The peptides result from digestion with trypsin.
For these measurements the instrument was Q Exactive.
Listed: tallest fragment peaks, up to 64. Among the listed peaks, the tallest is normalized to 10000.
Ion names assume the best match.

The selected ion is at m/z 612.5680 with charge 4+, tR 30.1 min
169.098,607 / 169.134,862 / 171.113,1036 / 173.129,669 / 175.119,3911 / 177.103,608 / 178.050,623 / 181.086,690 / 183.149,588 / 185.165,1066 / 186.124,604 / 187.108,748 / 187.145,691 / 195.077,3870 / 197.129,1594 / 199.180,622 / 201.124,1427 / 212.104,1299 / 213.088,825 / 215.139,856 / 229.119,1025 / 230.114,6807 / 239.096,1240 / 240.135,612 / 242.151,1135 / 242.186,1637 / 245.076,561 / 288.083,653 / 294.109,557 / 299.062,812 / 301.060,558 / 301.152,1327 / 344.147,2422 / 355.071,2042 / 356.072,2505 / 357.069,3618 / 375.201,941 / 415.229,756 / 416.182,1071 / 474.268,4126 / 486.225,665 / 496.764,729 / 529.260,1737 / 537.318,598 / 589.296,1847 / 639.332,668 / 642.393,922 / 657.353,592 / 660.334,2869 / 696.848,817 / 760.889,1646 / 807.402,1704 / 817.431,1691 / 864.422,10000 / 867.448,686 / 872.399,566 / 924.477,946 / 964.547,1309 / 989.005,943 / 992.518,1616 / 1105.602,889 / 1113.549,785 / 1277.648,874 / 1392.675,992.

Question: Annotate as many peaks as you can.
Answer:
int(AV): 171.113
y1: 175.119
int(KG): 186.124
int(VE-CO): 201.124
b2-H2O: 212.104
b2-NH3: 213.088
int(VE): 229.119
b2: 230.114
int(AAV): 242.151
int(LK): 242.186
int(ED): 245.076
int(DGD): 288.083
b3: 301.152
int(VED): 344.147
y3: 375.201
int(KDGD): 416.182
y4: 474.268
y9(2+): 496.764
y5: 589.296
y12(2+): 639.332
y6: 660.334
y13(2+): 696.848
y14(2+): 760.889
y7: 807.402
y15(2+): 817.431
y8: 864.422
y17(2+): 924.477
y18(2+): 989.005
y9: 992.518
y10: 1105.602
y12: 1277.648
y13: 1392.675

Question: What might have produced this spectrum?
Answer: TQAAVEDVLKDGDLKGFADVAER - 99%

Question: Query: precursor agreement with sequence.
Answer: The theoretical value, m/z 612.5658, yields a relative error of +3.6 ppm.